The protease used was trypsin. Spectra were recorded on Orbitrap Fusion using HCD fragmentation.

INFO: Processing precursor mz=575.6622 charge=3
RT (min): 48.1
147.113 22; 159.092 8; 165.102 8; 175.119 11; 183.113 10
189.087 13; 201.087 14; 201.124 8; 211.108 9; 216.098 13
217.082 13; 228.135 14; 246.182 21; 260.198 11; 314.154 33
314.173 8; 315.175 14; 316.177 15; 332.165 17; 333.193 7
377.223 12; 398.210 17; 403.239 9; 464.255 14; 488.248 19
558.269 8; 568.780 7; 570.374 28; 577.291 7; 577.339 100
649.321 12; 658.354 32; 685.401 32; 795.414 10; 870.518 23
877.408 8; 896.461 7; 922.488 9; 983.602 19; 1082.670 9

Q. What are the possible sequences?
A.
* INTNAEVLGKN(+0.98)GRPIK, confident, 98%

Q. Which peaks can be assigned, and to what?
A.
- 147.113: y1+
- 260.198: y2+
- 570.374: y5+
- 685.401: y6+
- 870.518: y8+
- 983.602: y9+
- 1082.670: y10+
- 228.135: b2+
- 211.108: b2-NH3+

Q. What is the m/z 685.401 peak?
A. That's y6+ at m/z 685.401, in other words the last 6 residues (NGRPIK), charge 1+.

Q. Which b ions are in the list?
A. b2.

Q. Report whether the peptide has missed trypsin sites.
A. 1, on the C-terminal side of K10.

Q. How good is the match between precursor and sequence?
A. Theory gives m/z 575.6600; the error is then +3.9 ppm.